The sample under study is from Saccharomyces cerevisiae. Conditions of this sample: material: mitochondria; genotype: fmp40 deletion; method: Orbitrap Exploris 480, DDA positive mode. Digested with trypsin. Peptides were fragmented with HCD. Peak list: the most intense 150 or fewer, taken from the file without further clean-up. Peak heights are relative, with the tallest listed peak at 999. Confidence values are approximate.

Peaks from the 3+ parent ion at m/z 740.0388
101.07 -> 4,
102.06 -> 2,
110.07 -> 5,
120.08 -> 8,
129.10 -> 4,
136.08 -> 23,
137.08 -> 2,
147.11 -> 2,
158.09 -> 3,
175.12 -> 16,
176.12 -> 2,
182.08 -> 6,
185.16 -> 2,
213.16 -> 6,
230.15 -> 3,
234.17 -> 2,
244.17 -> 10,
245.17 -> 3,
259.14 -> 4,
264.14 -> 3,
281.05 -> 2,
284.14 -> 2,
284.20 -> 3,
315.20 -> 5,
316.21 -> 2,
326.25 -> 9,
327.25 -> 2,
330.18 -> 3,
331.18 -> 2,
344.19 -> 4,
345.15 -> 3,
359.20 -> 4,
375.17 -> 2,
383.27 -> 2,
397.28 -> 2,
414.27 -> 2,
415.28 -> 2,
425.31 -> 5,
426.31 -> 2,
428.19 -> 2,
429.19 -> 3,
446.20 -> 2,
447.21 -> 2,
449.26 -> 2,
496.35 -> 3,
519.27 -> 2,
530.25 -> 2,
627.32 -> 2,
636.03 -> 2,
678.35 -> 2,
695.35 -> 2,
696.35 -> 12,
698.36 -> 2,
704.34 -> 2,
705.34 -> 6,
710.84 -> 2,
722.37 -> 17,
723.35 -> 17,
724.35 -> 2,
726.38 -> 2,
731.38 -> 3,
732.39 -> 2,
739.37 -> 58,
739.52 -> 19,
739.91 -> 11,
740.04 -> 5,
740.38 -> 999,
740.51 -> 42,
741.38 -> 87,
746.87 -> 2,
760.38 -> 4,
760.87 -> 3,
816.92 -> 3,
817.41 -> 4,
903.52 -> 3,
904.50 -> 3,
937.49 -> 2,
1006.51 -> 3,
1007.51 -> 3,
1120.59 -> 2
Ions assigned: imm. Q (101.07) | imm. H (110.07) | imm. Y (136.08) | imm. Y isotope (137.08) | y1 (182.08) | b2 (230.15) | int(VLL) (326.25) | int(VLL) isotope (327.25) | b3 (344.19) | y2 (345.15) | int(GVLL) (383.27) | b5 (627.32) | b13++ (710.84) | prec+++ (740.04) | b14++ (760.38) | b14++ isotope (760.87) | b15++ (816.92) | b8 (937.49)
What it could be:
  TKNPWPNVDSHSGVLLQYY - fairly high, 95%
Modifications: none
Cleavages seen: 9 of 18
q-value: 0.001
Protein: Citrate synthase, mitochondrial (CIT1, P00890)
Cleavage: one end was not made by the enzyme